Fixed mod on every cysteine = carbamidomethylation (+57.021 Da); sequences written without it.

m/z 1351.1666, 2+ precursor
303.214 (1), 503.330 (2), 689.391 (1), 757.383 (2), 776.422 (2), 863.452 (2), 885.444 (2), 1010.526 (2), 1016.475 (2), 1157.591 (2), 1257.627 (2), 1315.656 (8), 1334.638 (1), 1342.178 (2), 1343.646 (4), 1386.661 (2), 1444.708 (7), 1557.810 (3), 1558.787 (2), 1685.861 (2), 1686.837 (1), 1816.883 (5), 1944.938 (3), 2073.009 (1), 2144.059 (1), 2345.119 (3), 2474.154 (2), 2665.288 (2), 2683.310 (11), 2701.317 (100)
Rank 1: VKENSAQQMQIEGTFFSSGETVKR [confident]
Modified residues: none
Precursor mass error: +0.3 ppm
Share of listed intensity explained: 88%
Cleavages seen: 17 of 23
Residues the ladder does not order: V1-K2, N4-S5, G13-T14, G19-E20, T21-V22, K23-R24
Annotation: {"303.214": "y2", "503.330": "y4", "689.391": "y6", "776.422": "y7", "863.452": "y8", "1010.526": "y9", "1157.591": "y10", "1315.656": "y12", "1444.708": "y13", "1557.810": "y14", "1685.861": "y15", "1816.883": "y16", "1944.938": "y17", "2073.009": "y18", "2144.059": "y19", "2345.119": "y21", "2474.154": "y22", "757.383": "b7", "885.444": "b8", "1016.475": "b9", "1257.627": "b11", "1386.661": "b12", "1342.178": "precursor-H2O++", "2701.317": "precursor"}

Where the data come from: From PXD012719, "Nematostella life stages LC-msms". The sample is from Nematostella vectensis. Proteins were digested with trypsin. The data come from Q Exactive. Where isotope peaks gave a fragment's charge, it was converted to its singly charged m/z.